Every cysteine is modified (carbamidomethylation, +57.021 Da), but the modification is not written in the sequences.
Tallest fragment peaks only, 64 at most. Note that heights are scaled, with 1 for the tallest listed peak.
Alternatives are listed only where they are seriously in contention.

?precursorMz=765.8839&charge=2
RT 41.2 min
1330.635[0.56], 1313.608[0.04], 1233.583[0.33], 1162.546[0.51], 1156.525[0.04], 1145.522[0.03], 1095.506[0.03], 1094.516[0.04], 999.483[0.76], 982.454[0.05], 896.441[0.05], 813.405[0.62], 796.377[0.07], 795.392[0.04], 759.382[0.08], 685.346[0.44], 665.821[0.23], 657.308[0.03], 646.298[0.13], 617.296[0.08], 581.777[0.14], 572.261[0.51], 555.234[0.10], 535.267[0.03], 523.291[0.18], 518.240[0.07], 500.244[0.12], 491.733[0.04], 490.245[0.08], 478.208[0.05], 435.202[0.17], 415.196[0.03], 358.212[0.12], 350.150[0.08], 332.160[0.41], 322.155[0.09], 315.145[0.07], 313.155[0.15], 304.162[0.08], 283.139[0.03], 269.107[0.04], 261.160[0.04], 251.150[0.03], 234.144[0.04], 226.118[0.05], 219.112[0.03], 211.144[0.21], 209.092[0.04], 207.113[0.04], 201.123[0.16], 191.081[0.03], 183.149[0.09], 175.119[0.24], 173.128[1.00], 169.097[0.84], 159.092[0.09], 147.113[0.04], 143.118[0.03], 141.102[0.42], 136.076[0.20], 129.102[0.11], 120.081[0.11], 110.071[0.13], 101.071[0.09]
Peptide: TVPAYWQIHMER
Conf.: secure, 99%
Modified residues: none | Elemental formula: C70H103N19O18S | Error: +5.4 ppm | Explained intensity: 85% | Bonds covered: 10 of 11 | From protein: Napsin-A (NAPSA, O96009) | Species: Homo sapiens | Neutral mass: 1529.753 Da
Ions assigned: {"Imm-Q": 101.071, "Imm-H": 110.071, "Imm-Y": 136.076, "internal PA-CO": 141.102, "Imm-W": 159.092, "internal PA": 169.097, "a(2)": 173.128, "y(1)": 175.119, "b(2)": 201.123, "internal IH": 251.150, "internal HM": 269.107, "y(2)": 304.162, "internal WQ": 315.145, "internal YW-CO": 322.155, "internal PAY": 332.160, "internal YW": 350.150, "y(3)": 435.202, "internal YWQ": 478.208, "y(7)-NH3^2": 491.733, "y(7)^2": 500.244, "internal PAYW": 518.240, "y(4)-NH3": 555.234, "y(4)": 572.261, "y(8)^2": 581.777, "y(9)^2": 617.296, "internal PAYWQ": 646.298, "y(10)-NH3^2": 657.308, "y(10)^2": 665.821, "y(5)": 685.346, "internal PAYWQI": 759.382, "y(6)-H2O": 795.392, "y(6)-NH3": 796.377, "y(6)": 813.405, "y(7)-NH3": 982.454, "y(7)": 999.483, "y(8)-NH3": 1145.522, "y(8)": 1162.546, "y(9)": 1233.583, "y(10)-NH3": 1313.608, "y(10)": 1330.635}

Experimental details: Taxonomy: Homo sapiens. Conditions of this sample: clinical group: histologically normal; time: adult; material: lung; extract: basic reversed-phase peptide fractionation; method: basic reversed-phase fractionation, LTQ Orbitrap Velos; fraction: 14. The fragmentation method was HCD.